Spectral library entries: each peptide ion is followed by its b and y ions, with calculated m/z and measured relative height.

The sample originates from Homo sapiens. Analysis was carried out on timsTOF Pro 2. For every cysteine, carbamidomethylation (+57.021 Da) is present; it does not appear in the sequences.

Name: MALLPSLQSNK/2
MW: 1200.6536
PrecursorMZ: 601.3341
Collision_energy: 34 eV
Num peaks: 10
316.169 795 b(3)
429.253 576 b(4)
589.330 658 y(5)
613.338 678 b(6)
676.362 566 y(6)
773.415 999 y(7)
854.480 306 b(8)
886.499 535 y(8)
1055.555 433 b(10)
1070.620 168 y(10)

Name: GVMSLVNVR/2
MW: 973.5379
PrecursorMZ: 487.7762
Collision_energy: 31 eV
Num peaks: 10
288.138 216 b(3)
375.170 81 b(4)
388.230 25 y(3)
487.299 260 y(4)
488.254 105 b(5)
587.322 81 b(6)
600.383 182 y(5)
687.415 999 y(6)
800.433 114 b(8)
818.455 393 y(7)

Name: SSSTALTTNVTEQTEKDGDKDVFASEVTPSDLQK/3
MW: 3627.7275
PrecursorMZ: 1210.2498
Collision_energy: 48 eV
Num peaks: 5
503.282 207 y(4)
687.367 614 y(6)
788.415 436 y(7)
1105.009 999 b(21)^2+
1321.663 798 y(12)

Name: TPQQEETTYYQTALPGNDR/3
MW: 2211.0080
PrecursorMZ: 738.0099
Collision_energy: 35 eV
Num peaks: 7
461.210 712 y(4)
558.263 681 y(5)
584.267 999 b(5)
742.384 528 y(7)
843.432 630 y(8)
915.405 353 b(8)
1078.469 435 b(9)

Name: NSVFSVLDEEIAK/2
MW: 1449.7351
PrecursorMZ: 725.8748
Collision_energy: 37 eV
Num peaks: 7
589.319 461 y(5)
704.346 999 y(6)
817.430 859 y(7)
916.499 683 y(8)
1003.531 736 y(9)
1150.599 899 y(10)
1233.600 70 b(11)

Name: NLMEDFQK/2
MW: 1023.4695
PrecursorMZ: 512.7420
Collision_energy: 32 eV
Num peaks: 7
228.134 318 b(2)
359.175 308 b(3)
422.240 593 y(3)
537.267 485 y(4)
666.309 999 y(5)
797.350 982 y(6)
910.434 101 y(7)

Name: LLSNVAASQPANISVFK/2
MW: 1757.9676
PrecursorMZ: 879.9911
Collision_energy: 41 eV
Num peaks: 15
428.250 739 b(4)
480.282 834 y(4)
527.319 999 b(5)
593.366 883 y(5)
598.356 618 b(6)
669.393 221 b(7)
707.409 453 y(6)
756.425 624 b(8)
778.446 811 y(7)
875.499 524 y(8)
884.484 706 b(9)
1003.557 966 y(9)
1090.589 684 y(10)
1161.626 508 y(11)
1232.663 226 y(12)